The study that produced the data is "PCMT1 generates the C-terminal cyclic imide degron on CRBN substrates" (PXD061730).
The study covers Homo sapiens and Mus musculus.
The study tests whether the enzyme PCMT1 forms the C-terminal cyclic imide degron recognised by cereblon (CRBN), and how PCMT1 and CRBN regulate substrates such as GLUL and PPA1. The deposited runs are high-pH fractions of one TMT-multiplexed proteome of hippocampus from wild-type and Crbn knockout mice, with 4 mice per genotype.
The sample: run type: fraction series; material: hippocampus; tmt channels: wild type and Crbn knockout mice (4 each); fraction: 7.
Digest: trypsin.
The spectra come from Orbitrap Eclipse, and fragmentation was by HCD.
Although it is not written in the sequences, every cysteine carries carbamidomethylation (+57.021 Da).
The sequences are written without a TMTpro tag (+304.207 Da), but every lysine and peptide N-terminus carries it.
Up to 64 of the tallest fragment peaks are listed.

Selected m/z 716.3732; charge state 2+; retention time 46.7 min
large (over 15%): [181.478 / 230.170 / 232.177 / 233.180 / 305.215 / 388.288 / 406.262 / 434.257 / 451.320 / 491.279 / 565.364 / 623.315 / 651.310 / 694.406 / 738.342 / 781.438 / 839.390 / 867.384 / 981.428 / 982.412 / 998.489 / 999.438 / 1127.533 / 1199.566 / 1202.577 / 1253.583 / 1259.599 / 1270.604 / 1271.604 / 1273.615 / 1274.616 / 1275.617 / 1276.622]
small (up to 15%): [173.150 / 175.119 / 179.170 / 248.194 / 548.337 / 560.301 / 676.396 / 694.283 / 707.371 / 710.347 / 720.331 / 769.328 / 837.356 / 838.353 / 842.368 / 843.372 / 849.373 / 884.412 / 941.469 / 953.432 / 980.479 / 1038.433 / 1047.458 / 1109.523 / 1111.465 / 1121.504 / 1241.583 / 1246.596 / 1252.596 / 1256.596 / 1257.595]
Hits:
#1 EGCSENK, confident
Modified residues: only the fixed ones
Precursor mass error: -0.2 ppm
Explained intensity: 44%
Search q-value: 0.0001
Protein: G protein-regulated inducer of neurite outgrowth 3 (Gprin3, Q8BWS5)
Taxon: Mus musculus
Neutral mass: 1430.732 Da
Peak labels: {"whole tag": 305.215, "a1": 406.262, "b1": 434.257, "y1": 451.320, "b2": 491.279, "y2-17": 548.337, "y2": 565.364, "a3": 623.315, "b3": 651.310, "y3-18": 676.396, "y3": 694.406, "precursor-18^2+": 707.371, "a4": 710.347, "b4-18": 720.331, "b4": 738.342, "y4": 781.438, "a5": 839.390, "b5-18": 849.373, "b5": 867.384, "y5": 941.469, "a6": 953.432, "y6-18": 980.479, "b6": 981.428, "y6": 998.489}